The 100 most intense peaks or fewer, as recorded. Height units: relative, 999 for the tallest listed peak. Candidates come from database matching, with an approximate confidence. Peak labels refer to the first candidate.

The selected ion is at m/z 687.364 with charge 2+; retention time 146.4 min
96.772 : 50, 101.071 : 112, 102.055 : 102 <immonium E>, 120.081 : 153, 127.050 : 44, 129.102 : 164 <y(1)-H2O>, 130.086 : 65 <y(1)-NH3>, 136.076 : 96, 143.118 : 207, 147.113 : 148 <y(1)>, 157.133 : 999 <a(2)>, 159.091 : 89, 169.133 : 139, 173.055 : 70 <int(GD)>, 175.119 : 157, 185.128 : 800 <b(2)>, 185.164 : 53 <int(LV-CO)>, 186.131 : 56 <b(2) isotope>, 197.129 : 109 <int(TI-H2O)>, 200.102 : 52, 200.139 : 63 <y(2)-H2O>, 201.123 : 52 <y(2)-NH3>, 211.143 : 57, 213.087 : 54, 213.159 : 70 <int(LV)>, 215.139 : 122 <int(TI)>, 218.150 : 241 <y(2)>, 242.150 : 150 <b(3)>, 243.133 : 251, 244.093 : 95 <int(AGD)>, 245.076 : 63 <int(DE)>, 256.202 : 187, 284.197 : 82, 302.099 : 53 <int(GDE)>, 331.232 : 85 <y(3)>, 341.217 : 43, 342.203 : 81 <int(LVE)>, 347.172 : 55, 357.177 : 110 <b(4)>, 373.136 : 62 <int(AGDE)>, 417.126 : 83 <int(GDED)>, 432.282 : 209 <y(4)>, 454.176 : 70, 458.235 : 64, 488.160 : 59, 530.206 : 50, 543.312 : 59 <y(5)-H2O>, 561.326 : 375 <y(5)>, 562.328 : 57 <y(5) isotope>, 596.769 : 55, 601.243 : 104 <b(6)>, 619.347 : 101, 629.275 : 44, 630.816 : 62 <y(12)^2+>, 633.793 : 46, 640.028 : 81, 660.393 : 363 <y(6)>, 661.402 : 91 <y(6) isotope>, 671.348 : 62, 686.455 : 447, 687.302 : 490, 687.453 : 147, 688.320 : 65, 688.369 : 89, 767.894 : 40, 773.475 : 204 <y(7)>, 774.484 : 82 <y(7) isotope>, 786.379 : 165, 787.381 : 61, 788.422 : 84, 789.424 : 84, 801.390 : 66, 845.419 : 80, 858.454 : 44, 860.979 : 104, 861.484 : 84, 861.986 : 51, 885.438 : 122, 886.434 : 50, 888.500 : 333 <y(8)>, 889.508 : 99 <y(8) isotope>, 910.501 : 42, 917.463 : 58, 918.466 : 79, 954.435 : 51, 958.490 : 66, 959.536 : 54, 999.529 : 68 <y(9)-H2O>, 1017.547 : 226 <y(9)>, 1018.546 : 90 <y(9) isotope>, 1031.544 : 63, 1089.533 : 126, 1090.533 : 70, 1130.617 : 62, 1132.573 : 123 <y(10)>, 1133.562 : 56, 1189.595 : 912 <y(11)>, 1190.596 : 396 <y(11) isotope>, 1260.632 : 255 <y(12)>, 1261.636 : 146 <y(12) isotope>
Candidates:
1. LAGDEDLVETIAK: secure, 99%
Elemental formula: C59H100N14O23
Share of listed intensity explained: 60%
Cleavages seen: 12 of 12
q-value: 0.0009
Measured neutral mass: 1372.713 Da
Order taken from the database: none

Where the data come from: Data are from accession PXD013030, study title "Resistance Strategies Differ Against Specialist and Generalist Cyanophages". Conditions of this sample: organism: Synechococcus; treatment: cyanophage infection. Peptides were generated by digestion with trypsin. The peptide ions were fragmented by HCD; the mass spectrometer was Q Exactive.